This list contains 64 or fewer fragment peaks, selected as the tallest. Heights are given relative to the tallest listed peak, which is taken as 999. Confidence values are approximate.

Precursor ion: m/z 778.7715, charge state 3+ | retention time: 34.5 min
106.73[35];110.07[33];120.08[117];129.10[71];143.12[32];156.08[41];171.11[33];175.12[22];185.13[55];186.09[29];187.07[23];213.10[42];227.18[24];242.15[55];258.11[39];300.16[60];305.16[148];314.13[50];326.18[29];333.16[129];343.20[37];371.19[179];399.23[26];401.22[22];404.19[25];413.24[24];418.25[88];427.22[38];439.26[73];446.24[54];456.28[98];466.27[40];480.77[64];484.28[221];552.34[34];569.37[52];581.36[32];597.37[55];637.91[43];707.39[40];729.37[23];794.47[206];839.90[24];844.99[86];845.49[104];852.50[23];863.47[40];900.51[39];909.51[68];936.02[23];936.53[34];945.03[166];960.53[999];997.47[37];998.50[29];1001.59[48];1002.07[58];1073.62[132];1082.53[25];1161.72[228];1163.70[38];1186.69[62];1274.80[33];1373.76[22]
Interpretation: AGGFIAETPTDIPVILREKLGH (very strong)
Modified residues: none
Chemical formula: C106H172N28O31
Monoisotopic mass: 2333.2743 Da
Precursor mass error: +7.8 ppm
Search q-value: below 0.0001
From protein: Succinate-CoA ligase (ADP-forming) (DEACI_2823, A0A8S0W4H0)
Species: Acididesulfobacillus acetoxydans
Ions assigned: 156.08 is y1, 213.10 is y2, 326.18 is y3, 852.50 is y7, 1161.72 is y10, 581.36 is y10++, 1274.80 is y11, 637.91 is y11++, 794.47 is y14++, 844.99 is y15++, 909.51 is y16++, 945.03 is y17++, 1001.59 is y18++, 186.09 is b3, 333.16 is b4, 446.24 is b5, 418.25 is y7-NH3++, 900.51 is y16-H2O++, 936.02 is y17-H2O++, 936.53 is y17-NH3++, 729.37 is b8-H2O, 305.16 is a4, 300.16 is internal-TPT, 314.13 is internal-PTD, 427.22 is internal-PTDI, 110.07 is imm. H, 120.08 is imm. F, 845.49 is y15++ iso1
Likely also present: IAGELLPGVFQVSAR, 2+, precursor 778.95. Ions: 175.12 is y1, 185.13 is b2, 242.15 is b3, 371.19 is b4, 484.28 is b5, 597.37 is b6, 707.39 is y6, 863.47 is y8, 960.53 is y9, 1073.62 is y10, 1186.69 is y11

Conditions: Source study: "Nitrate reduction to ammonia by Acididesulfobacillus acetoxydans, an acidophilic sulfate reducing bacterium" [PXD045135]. Sample organism: Acididesulfobacillus acetoxydans. Sample details: strain: DSM 29876; material: cells; medium: anoxic basal medium with glycerol and yeast extract; time: mid-exponential phase; treatment: sulfate as electron acceptor (20 mM sulfate). Enzyme used for proteolysis: trypsin. Instrument: Orbitrap Exploris 480 (fragmentation by HCD).